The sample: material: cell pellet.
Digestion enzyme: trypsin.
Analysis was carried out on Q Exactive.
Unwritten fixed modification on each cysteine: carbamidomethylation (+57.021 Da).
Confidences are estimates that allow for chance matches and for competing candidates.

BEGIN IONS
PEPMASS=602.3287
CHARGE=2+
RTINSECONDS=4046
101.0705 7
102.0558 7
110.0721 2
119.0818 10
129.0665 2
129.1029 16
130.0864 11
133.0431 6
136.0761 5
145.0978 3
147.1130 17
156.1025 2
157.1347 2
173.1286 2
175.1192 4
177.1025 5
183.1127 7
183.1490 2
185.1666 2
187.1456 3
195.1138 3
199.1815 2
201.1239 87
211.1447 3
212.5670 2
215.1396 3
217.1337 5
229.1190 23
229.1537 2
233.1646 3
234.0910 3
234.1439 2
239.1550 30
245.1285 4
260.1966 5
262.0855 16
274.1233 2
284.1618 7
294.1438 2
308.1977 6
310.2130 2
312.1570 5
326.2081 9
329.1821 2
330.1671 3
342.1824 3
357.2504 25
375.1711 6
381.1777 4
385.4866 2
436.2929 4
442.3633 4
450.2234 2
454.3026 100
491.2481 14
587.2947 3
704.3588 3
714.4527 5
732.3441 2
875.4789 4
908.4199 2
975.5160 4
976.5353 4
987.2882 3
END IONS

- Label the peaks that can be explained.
  147.11 [y1 +K], 260.20 [y2 +L], 357.25 [y3 +P], 454.30 [y4 +P], 714.45 [y6 +IF], 229.12 [b2 +DL], 330.17 [b3 +T], 129.10 [y1-H2O], 130.09 [y1-NH3], 436.29 [y4-H2O], 312.16 [b3-H2O], 732.34 [b6-H2O], 201.12 [a2], 183.15 [int(PL-CO)], 187.15 [int(LT-CO)], 195.11 [int(PP)], 211.14 [int(PL)], 215.14 [int(LT)], 217.13 [int(FP-CO)], 234.09 [int(TC-CO)], 245.13 [int(FP)], 262.09 [int(TC)], 274.12 [int(CI)], 308.20 [int(PPL)], 342.18 [int(FPP)], 375.17 [int(LTC)], 133.04 [Imm-C(cam)]

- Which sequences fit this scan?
  DLTCIFPPLK
Chance of being right: 99%
Not ruled out: n/a